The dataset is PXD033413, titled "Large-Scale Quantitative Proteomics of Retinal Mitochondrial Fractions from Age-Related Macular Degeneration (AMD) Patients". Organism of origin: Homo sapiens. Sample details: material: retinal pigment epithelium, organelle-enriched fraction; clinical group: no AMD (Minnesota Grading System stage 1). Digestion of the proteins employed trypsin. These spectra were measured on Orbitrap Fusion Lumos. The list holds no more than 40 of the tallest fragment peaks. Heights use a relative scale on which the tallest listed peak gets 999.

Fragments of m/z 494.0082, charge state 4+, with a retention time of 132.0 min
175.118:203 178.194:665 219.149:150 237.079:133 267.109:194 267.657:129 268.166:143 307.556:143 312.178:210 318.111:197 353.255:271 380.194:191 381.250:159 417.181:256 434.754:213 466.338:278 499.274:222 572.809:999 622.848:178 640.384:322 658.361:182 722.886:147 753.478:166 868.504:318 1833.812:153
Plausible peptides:
* ADMVIEAVFEDLSLKHR, probability 99%
Molecular formula: C87H141N23O27S | Explained intensity: 50% | Bonds covered: 9 of 16 | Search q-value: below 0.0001 | Residues whose order the peaks leave open: A1-M3, I5-V8, S13-K15
Fragment annotation: {"175.118": "y1", "312.178": "y2", "318.111": "b3", "417.181": "b4", "434.754": "y7^2+", "499.274": "y8^2+", "572.809": "y9^2+", "640.384": "y5", "753.478": "y6", "868.504": "y7"}